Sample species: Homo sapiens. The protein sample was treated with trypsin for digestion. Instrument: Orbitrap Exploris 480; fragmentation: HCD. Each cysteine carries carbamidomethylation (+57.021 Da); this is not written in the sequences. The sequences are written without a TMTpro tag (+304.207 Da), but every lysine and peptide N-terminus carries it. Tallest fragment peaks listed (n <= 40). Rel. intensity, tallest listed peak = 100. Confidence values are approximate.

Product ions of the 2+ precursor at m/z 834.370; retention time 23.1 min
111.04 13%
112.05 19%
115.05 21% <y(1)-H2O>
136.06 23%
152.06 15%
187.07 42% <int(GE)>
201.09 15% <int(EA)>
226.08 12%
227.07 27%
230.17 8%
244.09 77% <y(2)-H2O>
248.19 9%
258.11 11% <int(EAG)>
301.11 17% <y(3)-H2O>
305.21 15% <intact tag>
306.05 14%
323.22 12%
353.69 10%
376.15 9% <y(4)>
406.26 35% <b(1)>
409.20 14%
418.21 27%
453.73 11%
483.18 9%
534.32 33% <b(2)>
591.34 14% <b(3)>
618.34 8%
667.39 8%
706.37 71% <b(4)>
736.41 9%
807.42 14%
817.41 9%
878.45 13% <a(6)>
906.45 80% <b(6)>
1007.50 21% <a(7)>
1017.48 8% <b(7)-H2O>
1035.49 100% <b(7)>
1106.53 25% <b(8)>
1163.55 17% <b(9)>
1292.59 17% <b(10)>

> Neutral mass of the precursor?
First m/z − 1.00728, then × 2: 1666.725 Da.

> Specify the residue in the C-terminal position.
N (asparagine).

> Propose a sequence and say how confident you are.
TQGDEAEAGEGGEN
ID confidence: 0.99